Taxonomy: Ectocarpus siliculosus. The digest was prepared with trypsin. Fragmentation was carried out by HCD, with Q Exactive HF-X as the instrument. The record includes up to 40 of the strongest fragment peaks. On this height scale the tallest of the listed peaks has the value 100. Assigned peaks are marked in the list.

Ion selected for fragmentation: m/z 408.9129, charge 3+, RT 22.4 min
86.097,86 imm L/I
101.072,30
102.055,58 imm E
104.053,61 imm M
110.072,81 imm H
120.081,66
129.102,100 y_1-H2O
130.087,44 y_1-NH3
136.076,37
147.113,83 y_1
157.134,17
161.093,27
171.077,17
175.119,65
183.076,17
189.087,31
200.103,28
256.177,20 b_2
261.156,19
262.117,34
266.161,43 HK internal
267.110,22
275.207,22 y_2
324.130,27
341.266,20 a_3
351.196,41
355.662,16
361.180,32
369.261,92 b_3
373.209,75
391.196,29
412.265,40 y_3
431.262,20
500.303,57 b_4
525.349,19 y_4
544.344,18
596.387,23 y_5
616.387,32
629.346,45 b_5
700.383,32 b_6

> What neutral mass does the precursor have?
By the relation M = (m/z − 1.00728) × 3, M is 1223.717 Da.

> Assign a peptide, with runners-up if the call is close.
1) RVLMEAIHKK (confidence 0.99)